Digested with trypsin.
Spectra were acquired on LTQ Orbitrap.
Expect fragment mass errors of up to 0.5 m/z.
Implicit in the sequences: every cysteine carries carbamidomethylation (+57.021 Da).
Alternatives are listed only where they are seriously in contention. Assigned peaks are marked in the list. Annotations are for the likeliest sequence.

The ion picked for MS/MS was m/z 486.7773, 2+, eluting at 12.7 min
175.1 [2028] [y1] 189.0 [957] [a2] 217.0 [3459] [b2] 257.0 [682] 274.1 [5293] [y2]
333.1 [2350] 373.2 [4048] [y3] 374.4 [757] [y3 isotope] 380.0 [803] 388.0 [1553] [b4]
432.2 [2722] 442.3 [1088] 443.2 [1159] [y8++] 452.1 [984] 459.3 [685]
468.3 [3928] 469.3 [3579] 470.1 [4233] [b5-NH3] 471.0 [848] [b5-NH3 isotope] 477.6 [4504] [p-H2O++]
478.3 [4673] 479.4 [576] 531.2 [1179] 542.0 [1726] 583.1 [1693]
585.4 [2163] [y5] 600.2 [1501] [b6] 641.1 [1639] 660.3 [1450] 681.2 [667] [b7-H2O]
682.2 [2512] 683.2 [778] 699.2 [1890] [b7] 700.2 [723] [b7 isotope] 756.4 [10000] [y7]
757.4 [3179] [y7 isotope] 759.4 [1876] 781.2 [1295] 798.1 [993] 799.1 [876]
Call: SEGNVLVVR, 99%
Modifications: none
Calculated monoisotopic mass: 971.5400 Da
Error: +0.1 ppm
Bonds covered: 6 of 8
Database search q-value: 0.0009
From protein: Outer membrane protein assembly factor BamA (bamA, A0A2N4TMG2)
Order taken from the database: G3-N4, V5-L6